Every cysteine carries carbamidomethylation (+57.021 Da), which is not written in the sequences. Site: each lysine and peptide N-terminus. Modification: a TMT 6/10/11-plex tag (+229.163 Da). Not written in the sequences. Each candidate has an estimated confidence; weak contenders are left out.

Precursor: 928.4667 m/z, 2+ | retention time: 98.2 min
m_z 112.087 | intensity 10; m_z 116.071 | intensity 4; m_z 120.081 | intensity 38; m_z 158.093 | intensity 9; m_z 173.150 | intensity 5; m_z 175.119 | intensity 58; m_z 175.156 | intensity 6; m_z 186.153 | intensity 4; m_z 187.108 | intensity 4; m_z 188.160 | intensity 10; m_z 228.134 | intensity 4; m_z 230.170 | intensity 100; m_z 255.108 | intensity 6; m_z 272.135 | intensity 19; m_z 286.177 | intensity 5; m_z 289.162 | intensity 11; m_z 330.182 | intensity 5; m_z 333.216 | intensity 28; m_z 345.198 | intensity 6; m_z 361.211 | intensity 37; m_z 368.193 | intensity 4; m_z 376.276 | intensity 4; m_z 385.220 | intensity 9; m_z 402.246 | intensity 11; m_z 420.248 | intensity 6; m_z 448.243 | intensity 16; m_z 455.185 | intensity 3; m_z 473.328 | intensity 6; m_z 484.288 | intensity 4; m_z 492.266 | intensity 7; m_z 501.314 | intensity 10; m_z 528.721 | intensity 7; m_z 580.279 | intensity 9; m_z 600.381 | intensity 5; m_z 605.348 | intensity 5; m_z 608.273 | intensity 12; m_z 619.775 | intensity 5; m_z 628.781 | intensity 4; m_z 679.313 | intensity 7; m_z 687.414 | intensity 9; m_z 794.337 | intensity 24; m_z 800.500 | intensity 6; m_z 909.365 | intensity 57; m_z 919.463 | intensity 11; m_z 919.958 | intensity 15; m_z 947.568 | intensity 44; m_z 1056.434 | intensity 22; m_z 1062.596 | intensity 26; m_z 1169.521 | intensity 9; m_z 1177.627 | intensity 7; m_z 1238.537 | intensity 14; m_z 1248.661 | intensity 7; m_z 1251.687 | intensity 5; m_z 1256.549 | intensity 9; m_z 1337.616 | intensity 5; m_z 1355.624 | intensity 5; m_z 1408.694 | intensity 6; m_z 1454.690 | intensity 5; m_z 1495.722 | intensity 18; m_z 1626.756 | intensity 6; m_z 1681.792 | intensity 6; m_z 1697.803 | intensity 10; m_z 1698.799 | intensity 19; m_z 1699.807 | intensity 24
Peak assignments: 175.12: y1 +R, 289.16: y2 +N, 402.25: y3 +L, 501.31: y4 +V, 600.38: y5 +V, 687.41: y6 +S, 800.50: y7 +L, 947.57: y8 +F, 1062.60: y9 +D, 1177.63: y10 +D, 1248.66: y11 +A, 1408.69: y12 +C, 1495.72: y13 +S, 361.21: b1 +M, 448.24: b2 +S, 608.27: b3 +C, 679.31: b4 +A, 794.34: b5 +D, 909.37: b6 +D, 1056.43: b7 +F, 1169.52: b8 +L, 1256.55: b9 +S, 1355.62: b10 +V, 1454.69: b11 +V, 158.09: y1-NH3, 272.14: y2-NH3, 385.22: y3-NH3, 484.29: y4-NH3, 1238.54: b9-H2O, 1337.62: b10-H2O, 333.22: a1, 420.25: a2, 580.28: a3, 919.46: precursor-H2O++, 919.96: precursor-NH3++, 187.11: SV internal, 228.13: LN internal, 286.18: SVV internal, 112.09: imm. R-NH3, 120.08: imm. F, 230.17: intact tag
Candidates, best first:
1. MSCADDFLSVVLNR (99%)
Monoisotopic mass: 1854.9171 Da | Error: +0.9 ppm | Bond coverage: 13 of 13 | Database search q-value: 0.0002 | Organism: Canis lupus | Precursor neutral mass: 1854.919 Da | Stretches of unproven order: none

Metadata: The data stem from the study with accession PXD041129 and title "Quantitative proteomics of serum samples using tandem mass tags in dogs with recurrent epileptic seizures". The sample material stems from Canis lupus. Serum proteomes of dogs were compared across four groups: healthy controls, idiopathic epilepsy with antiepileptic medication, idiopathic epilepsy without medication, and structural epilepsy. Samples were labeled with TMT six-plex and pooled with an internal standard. The protein sample was treated with trypsin for digestion. Mass spectrometer used: Q Exactive.